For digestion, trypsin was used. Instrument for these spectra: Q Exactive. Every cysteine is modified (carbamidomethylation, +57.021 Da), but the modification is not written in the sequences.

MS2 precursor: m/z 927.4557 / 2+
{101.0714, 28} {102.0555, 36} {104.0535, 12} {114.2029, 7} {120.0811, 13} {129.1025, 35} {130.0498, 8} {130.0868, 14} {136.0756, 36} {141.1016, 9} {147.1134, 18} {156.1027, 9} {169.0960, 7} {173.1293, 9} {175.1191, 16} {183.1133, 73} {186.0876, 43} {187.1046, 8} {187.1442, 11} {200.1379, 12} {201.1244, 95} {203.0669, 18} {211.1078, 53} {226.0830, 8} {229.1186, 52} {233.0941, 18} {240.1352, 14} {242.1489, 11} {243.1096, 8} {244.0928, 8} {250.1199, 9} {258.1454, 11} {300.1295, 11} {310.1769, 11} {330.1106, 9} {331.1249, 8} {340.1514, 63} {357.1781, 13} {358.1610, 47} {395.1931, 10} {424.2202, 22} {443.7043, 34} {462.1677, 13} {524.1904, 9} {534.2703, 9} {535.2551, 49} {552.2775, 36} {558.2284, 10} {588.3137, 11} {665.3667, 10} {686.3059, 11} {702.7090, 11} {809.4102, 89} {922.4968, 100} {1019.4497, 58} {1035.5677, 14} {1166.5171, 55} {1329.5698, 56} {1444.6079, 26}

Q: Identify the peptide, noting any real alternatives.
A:
1. EVEMSDQIIGSIQNYK	near certain, 99%

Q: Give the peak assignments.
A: 101.0714 (imm(Q)) | 102.0555 (a1) | 104.0535 (imm(M)) | 129.1025 (y1-H2O) | 130.0868 (y1-NH3) | 136.0756 (imm(Y)) | 147.1134 (y1) | 201.1244 (a2) | 203.0669 (internal SD) | 211.1078 (b2-H2O) | 229.1186 (b2) | 240.1352 (internal IGS-H2O) | 242.1489 (internal QI) | 243.1096 (internal QN) | 244.0928 (internal DQ) | 258.1454 (internal IGS) | 310.1769 (y2) | 331.1249 (internal SDQ) | 340.1514 (b3-H2O) | 357.1781 (internal DQI) | 358.1610 (b3) | 424.2202 (y3) | 462.1677 (internal MSDQ) | 534.2703 (y4-H2O) | 535.2551 (y4-NH3) | 552.2775 (y4) | 558.2284 (b5-H2O) | 665.3667 (y5) | 809.4102 (y7) | 922.4968 (y8) | 1035.5677 (y9)

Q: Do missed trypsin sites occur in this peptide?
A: None present.

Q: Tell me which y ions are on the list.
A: y1, y2, y3, y4, y5, y7, y8 and y9.